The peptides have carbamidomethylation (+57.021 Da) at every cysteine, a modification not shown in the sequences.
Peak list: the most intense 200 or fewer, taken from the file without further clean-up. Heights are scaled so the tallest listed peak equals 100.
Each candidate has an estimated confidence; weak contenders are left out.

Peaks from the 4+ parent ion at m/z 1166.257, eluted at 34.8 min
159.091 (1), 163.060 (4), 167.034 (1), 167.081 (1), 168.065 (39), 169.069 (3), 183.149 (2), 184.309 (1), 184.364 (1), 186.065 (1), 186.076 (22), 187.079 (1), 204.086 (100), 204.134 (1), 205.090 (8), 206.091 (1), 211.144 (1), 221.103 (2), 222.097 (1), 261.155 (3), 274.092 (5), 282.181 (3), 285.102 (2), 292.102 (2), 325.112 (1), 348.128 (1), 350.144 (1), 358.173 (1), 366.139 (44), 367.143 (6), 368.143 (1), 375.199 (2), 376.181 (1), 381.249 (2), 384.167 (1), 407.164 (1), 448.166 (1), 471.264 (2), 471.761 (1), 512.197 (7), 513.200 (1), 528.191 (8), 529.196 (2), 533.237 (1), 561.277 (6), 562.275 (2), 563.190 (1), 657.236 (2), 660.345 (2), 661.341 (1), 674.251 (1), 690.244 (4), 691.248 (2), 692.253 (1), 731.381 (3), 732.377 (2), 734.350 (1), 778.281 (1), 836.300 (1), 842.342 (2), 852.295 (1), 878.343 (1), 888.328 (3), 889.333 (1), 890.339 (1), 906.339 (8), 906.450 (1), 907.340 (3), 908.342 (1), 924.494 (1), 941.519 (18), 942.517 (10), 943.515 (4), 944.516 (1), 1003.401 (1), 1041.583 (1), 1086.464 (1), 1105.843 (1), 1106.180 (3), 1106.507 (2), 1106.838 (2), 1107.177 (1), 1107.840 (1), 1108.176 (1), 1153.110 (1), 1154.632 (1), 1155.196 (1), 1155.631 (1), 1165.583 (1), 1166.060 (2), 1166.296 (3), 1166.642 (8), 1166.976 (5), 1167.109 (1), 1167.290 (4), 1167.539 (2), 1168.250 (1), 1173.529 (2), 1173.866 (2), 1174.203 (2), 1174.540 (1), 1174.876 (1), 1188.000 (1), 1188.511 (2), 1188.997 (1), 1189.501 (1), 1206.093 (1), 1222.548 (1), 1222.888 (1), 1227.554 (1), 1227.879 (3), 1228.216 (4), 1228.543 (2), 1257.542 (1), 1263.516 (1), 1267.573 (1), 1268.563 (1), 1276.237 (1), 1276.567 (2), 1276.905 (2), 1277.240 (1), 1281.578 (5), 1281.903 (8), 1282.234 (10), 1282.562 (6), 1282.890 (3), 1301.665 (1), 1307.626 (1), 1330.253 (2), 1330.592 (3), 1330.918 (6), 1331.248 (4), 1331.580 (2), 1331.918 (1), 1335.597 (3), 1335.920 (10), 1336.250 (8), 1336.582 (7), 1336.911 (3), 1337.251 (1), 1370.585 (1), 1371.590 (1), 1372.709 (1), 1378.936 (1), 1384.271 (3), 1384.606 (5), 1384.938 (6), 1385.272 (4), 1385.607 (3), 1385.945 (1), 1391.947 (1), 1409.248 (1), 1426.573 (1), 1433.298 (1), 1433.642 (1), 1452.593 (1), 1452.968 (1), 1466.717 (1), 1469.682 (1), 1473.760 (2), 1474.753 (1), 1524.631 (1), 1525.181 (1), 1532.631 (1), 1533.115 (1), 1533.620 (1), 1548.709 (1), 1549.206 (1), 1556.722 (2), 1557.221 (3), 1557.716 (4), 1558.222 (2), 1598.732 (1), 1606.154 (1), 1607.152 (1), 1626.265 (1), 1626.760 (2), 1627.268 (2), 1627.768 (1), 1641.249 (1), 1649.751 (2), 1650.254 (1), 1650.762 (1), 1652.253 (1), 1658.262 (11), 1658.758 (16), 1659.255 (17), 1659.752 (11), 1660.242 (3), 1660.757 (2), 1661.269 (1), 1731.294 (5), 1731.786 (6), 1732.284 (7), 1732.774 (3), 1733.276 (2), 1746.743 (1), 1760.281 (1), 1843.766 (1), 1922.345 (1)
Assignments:
168.065 ox HexNAc-2H2O
169.069 ox HexNAc-2H2O 13C
183.149 internal PI-CO
186.076 ox HexNAc-H2O
187.079 ox HexNAc-H2O 13C
204.086 ox HexNAc
205.090 ox HexNAc 13C
206.091 ox HexNAc 13C2
211.144 internal PI
221.103 b2-CH4SO
261.155 y3
282.181 internal PIA
285.102 b2
358.173 y4-NH3
366.139 ox HexHexNAc
367.143 ox HexHexNAc 13C
368.143 ox HexHexNAc 13C2
375.199 y4
381.249 internal VPIA
384.167 b3-CH4SO
448.166 b3
471.264 y9++
471.761 y9++ 13C
512.197 ox HexHexNAcFuc
513.200 ox HexHexNAcFuc 13C
528.191 ox Hex2HexNAc
529.196 ox Hex2HexNAc 13C
561.277 y5
562.275 y5 13C
563.190 b4
660.345 y6
731.381 y7
734.350 internal PPYYNV
778.281 b6
842.342 b7-CH4SO
878.343 a7
888.328 b7-H2O
889.333 b7-H2O 13C
890.339 b7-H2O 13C2
906.339 b7
907.340 b7 13C
908.342 b7 13C2
924.494 y9-NH3
941.519 y9
942.517 y9 13C
943.515 y9 13C2
944.516 y9 13C3
1263.516 b10
1330.253 Y5+++
1330.592 Y5+++ 13C
1330.918 Y5+++ 13C2
1331.248 Y5+++ 13C3
1548.709 Y0++
1549.206 Y0++ 13C
Peptide call: M[Oxidation]HYDQSQPPYYNVTAMNVPIAVWNGGK plus an N-glycan near 1566 Da; its composition is open
Assignment confidence: probable
Precursor neutral mass: 4660.999 Da

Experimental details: The sample was digested using trypsin. The spectra were recorded with HCD fragmentation.